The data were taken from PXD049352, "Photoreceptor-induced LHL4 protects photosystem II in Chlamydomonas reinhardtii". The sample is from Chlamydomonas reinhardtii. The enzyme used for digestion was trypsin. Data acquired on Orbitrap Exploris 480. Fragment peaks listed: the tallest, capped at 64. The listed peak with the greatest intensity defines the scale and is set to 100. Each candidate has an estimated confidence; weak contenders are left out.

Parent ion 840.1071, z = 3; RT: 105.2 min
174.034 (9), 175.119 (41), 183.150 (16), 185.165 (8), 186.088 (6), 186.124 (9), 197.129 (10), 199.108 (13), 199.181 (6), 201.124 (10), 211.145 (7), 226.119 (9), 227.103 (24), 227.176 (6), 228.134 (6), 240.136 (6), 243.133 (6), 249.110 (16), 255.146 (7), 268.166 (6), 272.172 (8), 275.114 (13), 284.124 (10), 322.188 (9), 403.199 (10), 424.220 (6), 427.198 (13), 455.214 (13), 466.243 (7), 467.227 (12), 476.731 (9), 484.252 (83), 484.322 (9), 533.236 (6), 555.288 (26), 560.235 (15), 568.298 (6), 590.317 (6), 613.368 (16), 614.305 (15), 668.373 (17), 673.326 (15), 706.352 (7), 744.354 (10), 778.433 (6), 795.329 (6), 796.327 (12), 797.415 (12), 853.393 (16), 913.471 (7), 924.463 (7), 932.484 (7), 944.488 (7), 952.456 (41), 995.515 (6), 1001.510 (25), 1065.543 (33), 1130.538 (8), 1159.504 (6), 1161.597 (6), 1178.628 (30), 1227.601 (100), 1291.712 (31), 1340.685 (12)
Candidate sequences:
1. KGDLNVGM(+15.99)VLILPEGFELAPPDR + a sodium ion in place of a proton (+21.982 Da) (site open): fairly high
Protein: Cytochrome f (petA, P23577)
Observed mass: 2517.299 Da
Matched peaks: 175.119 (y1+) | 484.252 (y4+) | 555.288 (y5+) | 668.373 (y6+) | 797.415 (y7+) | 944.488 (y8+) | 1001.510 (y9+) | 1130.538 (y10+) | 1227.601 (y11+) | 614.305 (y11++) | 1340.685 (y12+) | 186.124 (b2+) | 706.352 (b7+) | 853.393 (b8+) | 427.198 (b8++) | 952.456 (b9+) | 476.731 (b9++) | 1065.543 (b10+) | 1178.628 (b11+) | 1291.712 (b12+) | 466.243 (y4-H2O+) | 467.227 (y4-NH3+) | 533.236 (b5-NH3+) | 1161.597 (b11-NH3+) | 924.463 (a9+) | 183.150 (int LP-CO) | 199.108 (int PE-CO) | 199.181 (int LI-CO) | 211.145 (int LP) | 227.103 (int PE) | 227.176 (int LI) | 228.134 (int LN) | 243.133 (int EL) | 284.124 (int PEG) | 403.199 (int VGM(+15.99)V) | 560.235 (int PEGFE) | 673.326 (int PEGFEL)